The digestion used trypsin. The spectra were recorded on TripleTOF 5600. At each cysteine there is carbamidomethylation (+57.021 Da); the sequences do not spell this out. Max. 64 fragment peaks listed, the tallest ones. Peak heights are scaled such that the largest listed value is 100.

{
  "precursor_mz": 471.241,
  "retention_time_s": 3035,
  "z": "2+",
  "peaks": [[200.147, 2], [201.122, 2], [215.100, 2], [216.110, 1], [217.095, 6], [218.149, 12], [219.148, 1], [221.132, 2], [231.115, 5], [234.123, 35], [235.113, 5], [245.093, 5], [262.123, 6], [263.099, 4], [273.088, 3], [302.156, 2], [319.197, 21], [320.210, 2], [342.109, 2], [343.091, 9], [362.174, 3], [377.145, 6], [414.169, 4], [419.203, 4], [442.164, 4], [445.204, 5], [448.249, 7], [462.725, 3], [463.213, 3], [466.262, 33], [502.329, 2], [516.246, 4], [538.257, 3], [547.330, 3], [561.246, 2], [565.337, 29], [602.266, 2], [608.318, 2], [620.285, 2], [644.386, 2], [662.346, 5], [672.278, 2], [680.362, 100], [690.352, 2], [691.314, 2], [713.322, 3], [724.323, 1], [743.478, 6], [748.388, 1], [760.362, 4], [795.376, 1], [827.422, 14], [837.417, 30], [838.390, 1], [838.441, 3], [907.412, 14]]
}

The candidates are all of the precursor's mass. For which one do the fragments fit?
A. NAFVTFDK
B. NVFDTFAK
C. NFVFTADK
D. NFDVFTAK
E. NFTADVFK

Candidate D, NFDVFTAK. The b and y ions that match come to 2 for A, 5 for B, 4 for C, 10 for D and 4 for E.

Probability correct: 99%
Peak annotations:
ion	m/z
y2	218.149
y3	319.197
y4	466.262
y5	565.337
y6	680.362
y7	827.422
b2	262.123
b3	377.145
b6	724.323
b7	795.376
y2-NH3	201.122
y4-H2O	448.249
y5-H2O	547.330
y6-H2O	662.346
b2-NH3	245.093
a2	234.123
p-NH3^2	462.725
int(DV)	215.100